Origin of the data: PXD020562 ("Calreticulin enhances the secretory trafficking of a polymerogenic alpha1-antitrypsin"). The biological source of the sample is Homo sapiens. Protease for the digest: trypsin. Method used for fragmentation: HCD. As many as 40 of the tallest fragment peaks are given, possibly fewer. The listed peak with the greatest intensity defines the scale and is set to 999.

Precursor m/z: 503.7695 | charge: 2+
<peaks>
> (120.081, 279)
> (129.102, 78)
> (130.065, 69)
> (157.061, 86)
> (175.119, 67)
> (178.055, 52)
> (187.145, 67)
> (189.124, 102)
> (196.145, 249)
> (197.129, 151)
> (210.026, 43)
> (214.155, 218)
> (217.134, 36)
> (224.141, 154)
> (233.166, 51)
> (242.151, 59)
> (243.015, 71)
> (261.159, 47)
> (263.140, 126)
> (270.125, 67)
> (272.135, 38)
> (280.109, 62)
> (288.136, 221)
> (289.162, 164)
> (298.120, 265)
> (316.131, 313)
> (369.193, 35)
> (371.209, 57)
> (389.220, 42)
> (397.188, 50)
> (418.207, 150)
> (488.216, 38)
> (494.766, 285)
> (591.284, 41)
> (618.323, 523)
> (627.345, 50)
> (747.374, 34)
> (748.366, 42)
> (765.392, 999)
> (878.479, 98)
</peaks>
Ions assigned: y1 (175.119); y2 (289.162); y3 (418.207); y5 (618.323); y6 (765.392); y7 (878.479); b2 (242.151); b3 (389.220); y2-NH3 (272.135); y4-NH3 (488.216); y6-H2O (747.374); y6-NH3 (748.366); b2-H2O (224.141); b3-H2O (371.209); a2 (214.155); prec-H2O²⁺ (494.766); LF-CO internal (233.166); LF internal (261.159); imm(F) (120.081)
Match: QLFLSENR (99%)
PTMs: none
Molecular formula: C44H71N13O14
Theoretical neutral mass: 1005.5243 Da
Matched intensity: 60%
Backbone bonds with an ion: 6 of 7
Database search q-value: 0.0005
Neutral mass: 1005.524 Da
Residues the ladder does not order: L4-S5